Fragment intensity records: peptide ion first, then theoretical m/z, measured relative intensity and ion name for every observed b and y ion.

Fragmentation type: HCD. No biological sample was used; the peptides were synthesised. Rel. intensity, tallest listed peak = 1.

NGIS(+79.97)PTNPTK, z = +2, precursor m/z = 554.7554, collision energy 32
147.11,0.690 (y1)
172.07,0.790 (b2)
248.16,0.320 (y2)
285.16,0.380 (b3)
345.21,0.760 (y3)
459.26,0.230 (y4)
560.30,0.230 (y5)
657.36,1.000 (y6)
824.35,0.500 (y7)

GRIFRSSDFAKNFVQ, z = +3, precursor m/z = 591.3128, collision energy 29
147.08,1.000 (y1)
246.14,0.208 (y2)
460.24,0.625 (b8²⁺)
533.78,0.042 (b9²⁺)
569.29,0.208 (b10²⁺)
633.34,0.500 (b11²⁺)
690.36,0.458 (b12²⁺)
763.90,0.583 (b13²⁺)
813.43,0.833 (b14²⁺)
853.46,0.083 (y7)
919.47,0.042 (b8)

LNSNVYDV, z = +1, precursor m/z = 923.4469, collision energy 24
396.18,0.080 (y3)
429.21,0.210 (b4)
528.28,1.000 (b5)
691.34,0.410 (b6)
696.32,0.090 (y6)
806.37,0.500 (b7)

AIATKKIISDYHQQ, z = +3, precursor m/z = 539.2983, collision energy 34
147.08,0.270 (y1)
185.13,1.000 (b2)
256.17,0.120 (b3)
275.14,0.220 (y2)
357.21,0.060 (b4)
412.19,0.360 (y3)
521.32,0.030 (b10²⁺)
566.29,0.070 (y9²⁺)
575.26,0.420 (y4)
613.40,0.100 (b6)
630.34,0.160 (y10²⁺)
671.38,0.130 (b12²⁺)
680.86,0.150 (y11²⁺)
690.28,0.160 (y5)
716.38,0.660 (y12²⁺)
726.49,0.120 (b7)
772.93,0.070 (y13²⁺)
777.32,0.620 (y6)
890.40,0.400 (y7)
1003.48,0.310 (y8)
1131.58,0.230 (y9)
1204.69,0.030 (b11)

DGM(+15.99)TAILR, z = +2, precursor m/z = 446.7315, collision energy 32
173.06,0.140 (b2)
175.12,0.440 (y1)
288.20,0.300 (y2)
320.09,0.210 (b3)
360.71,0.020 (y6²⁺)
401.29,0.430 (y3)
472.32,0.600 (y4)
573.37,1.000 (y5)
720.41,0.040 (y6)

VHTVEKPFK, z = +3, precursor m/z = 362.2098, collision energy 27
147.11,0.250 (y1)
196.12,0.340 (y3²⁺)
237.13,0.670 (b2)
260.17,0.040 (y4²⁺)
294.18,0.280 (y2)
324.69,0.010 (y5²⁺)
338.18,0.280 (b3)
374.22,0.090 (y6²⁺)
391.23,1.000 (y3)
396.22,0.020 (b7²⁺)
424.75,0.220 (y7²⁺)
437.25,0.080 (b4)
469.76,0.060 (b8²⁺)
493.28,0.420 (y8²⁺)
519.33,0.110 (y4)
566.29,0.100 (b5)
648.37,0.210 (y5)
694.39,0.010 (b6)
747.44,0.080 (y6)
848.49,0.070 (y7)

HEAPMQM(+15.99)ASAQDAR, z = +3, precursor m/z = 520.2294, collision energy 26
245.12,0.010 (y4²⁺)
246.16,0.270 (y2)
267.11,0.100 (b2)
283.62,0.090 (b5²⁺)
324.16,0.070 (y6²⁺)
338.15,0.190 (b3)
347.65,0.390 (b6²⁺)
361.18,0.090 (y3)
421.17,1.000 (b7²⁺)
433.20,0.130 (y8²⁺)
435.20,0.170 (b4)
456.69,0.110 (b8²⁺)
489.24,0.190 (y4)
500.20,0.110 (b9²⁺)
560.28,0.370 (y5)
566.24,0.460 (b5)
611.27,0.050 (y11²⁺)
647.31,0.850 (y6)
694.30,0.500 (b6)
718.35,0.610 (y7)
841.33,0.130 (b7)
865.38,0.310 (y8)
912.37,0.050 (b8)

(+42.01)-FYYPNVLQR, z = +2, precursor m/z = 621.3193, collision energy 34
175.12,0.060 (y1)
303.18,0.030 (y2)
353.15,0.210 (b2)
363.72,0.210 (y6²⁺)
416.26,0.060 (y3)
445.25,0.050 (y7²⁺)
515.33,0.040 (y4)
629.37,0.090 (y5)
726.43,1.000 (y6)
889.49,0.170 (y7)
1052.55,0.050 (y8)

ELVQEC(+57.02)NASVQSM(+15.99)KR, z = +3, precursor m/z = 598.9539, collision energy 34
175.12,0.450 (y1)
243.13,0.690 (b2)
303.21,0.090 (y2)
342.20,0.050 (b3)
426.22,0.110 (y7²⁺)
461.74,0.110 (y8²⁺)
518.76,0.160 (y9²⁺)
537.28,0.390 (y4)
598.78,0.760 (y10²⁺)
599.30,1.000 (b5)
663.30,0.310 (y11²⁺)
665.34,0.520 (y5)
727.33,0.270 (y12²⁺)
764.41,0.280 (y6)
776.86,0.150 (y13²⁺)
833.41,0.060 (y14²⁺)
851.44,0.450 (y7)
1036.52,0.170 (y9)
1196.55,0.130 (y10)
1325.59,0.060 (y11)

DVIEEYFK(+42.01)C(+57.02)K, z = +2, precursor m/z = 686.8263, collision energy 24
147.11,0.060 (y1)
215.10,0.540 (b2)
307.14,0.150 (y2)
328.19,0.250 (b3)
394.19,0.020 (y5²⁺)
457.23,0.150 (b4)
477.25,0.220 (y3)
523.24,0.030 (y7²⁺)
579.78,0.490 (y8²⁺)
586.27,0.120 (b5)
624.32,0.310 (y4)
749.34,0.060 (b6)
787.38,0.460 (y5)
896.40,0.030 (b7)
916.42,0.640 (y6)
1045.47,1.000 (y7)
1066.51,0.040 (b8)
1158.55,0.400 (y8)

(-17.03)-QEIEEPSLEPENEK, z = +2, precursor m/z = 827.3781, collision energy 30
147.11,0.050 (y1)
241.08,0.120 (b2)
354.17,0.360 (b3)
390.20,0.060 (y3)
483.21,0.220 (b4)
521.76,0.260 (y9²⁺)
612.25,0.070 (b5)
616.29,0.770 (y5)
707.34,0.010 (y12²⁺)
745.34,0.170 (y6)
858.42,0.070 (y7)
945.45,0.080 (y8)
1042.51,1.000 (y9)
1171.55,0.090 (y10)
1300.59,0.020 (y11)